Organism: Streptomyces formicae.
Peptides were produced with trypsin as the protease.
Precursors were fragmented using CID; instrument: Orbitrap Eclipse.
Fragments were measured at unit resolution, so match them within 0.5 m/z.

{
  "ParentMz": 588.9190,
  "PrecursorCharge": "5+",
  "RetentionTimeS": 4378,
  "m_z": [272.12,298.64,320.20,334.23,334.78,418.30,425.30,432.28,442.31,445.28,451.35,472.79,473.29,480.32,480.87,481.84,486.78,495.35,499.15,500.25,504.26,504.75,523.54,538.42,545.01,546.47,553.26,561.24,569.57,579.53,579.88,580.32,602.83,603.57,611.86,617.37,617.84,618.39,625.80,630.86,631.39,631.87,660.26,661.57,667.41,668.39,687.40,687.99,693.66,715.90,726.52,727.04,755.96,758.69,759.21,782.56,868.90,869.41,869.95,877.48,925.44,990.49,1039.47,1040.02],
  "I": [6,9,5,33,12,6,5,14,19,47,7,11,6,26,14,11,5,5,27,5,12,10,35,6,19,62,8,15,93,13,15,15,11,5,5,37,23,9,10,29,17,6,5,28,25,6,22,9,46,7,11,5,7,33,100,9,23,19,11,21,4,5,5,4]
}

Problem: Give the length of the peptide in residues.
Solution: It has 24 residues.

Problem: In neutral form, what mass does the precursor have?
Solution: M = (m/z − 1.00728) × 5 = 2939.559 Da.

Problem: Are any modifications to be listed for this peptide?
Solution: Yes: a TMTpro tag on the N-terminus.

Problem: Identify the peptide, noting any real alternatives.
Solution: [TMTpro]-HGPAPVVELPEHIGDEARPAIFER (99%)

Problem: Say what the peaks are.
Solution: 298.64 = b3++, 334.23 = b4++, 432.28 = b6++, 442.31 = b1, 451.35 = y3, 480.32 = y8++, 499.15 = b2, 500.25 = b2 isotope, 523.54 = b12+++, 545.01 = y9++, 546.47 = b8++, 561.24 = b13+++, 579.88 = y15+++, 617.37 = y16+++ or y5-H2O, 630.86 = y11++, 661.57 = b16+++, 667.41 = b4, 668.39 = b4 isotope, 687.40 = y12++, 693.66 = y18+++, 715.90 = b11++, 726.52 = y19+++, 755.96 = y13++, 759.21 = y20+++, 782.56 = y21+++, 868.90 = y15++, 925.44 = y16++, 1039.47 = y18++

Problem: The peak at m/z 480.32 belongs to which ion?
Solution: At m/z 480.32: y8++, corresponding to the last 8 residues (ARPAIFER), charge 2+.

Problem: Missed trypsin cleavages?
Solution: The peptide contains none.